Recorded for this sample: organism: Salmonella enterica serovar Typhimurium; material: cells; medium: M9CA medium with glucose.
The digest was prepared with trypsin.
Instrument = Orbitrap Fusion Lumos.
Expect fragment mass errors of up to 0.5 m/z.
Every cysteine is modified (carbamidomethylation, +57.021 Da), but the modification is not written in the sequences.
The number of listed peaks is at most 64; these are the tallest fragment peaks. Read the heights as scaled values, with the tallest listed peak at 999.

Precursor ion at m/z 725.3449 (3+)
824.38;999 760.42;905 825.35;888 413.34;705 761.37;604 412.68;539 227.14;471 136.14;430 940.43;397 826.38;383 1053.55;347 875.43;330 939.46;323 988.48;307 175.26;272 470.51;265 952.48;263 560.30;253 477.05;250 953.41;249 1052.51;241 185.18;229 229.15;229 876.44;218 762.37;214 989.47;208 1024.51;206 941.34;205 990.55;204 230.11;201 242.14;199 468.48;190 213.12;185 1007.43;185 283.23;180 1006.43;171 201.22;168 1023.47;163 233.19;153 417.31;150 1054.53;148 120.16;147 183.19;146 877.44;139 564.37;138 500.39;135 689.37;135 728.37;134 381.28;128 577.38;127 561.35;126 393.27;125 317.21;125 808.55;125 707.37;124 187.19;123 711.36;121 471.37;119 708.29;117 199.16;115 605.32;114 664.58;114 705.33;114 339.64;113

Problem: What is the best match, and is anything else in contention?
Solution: LQGNFYNDAVIDPYM[Oxidation]LER
Estimated confidence: confident, 99%
Other contenders: none close

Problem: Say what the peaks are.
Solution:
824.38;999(y6) 760.42;905(unknown) 825.35;888(unknown) 413.34;705(b4) 761.37;604(unknown) 412.68;539(unknown) 227.14;471(unknown) 136.14;430(Imm-Y) 940.43;397(unknown) 826.38;383(unknown) 1053.55;347(unknown) 875.43;330(unknown) 939.46;323(y7) 988.48;307(unknown) 175.26;272(y1) 470.51;265(unknown) 952.48;263(b8) 560.30;253(b5) 477.05;250(unknown) 953.41;249(unknown) 1052.51;241(y8) 185.18;229(unknown) 229.15;229(unknown) 876.44;218(unknown) 762.37;214(unknown) 989.47;208(unknown) 1024.51;206(unknown) 941.34;205(unknown) 990.55;204(unknown) 230.11;201(unknown) 242.14;199(b2) 468.48;190(unknown) 213.12;185(unknown) 1007.43;185(unknown) 283.23;180(unknown) 1006.43;171(unknown) 201.22;168(unknown) 1023.47;163(b9) 233.19;153(unknown) 417.31;150(y3) 1054.53;148(unknown) 120.16;147(Imm-F) 183.19;146(unknown) 877.44;139(unknown) 564.37;138(y4) 500.39;135(unknown) 689.37;135(unknown) 728.37;134(unknown) 381.28;128(unknown) 577.38;127(unknown) 561.35;126(b5 isotope) 393.27;125(unknown) 317.21;125(unknown) 808.55;125(unknown) 707.37;124(unknown) 187.19;123(unknown) 711.36;121(unknown) 471.37;119(unknown) 708.29;117(unknown) 199.16;115(unknown) 605.32;114(unknown) 664.58;114(unknown) 705.33;114(b6-H2O) 339.64;113(unknown)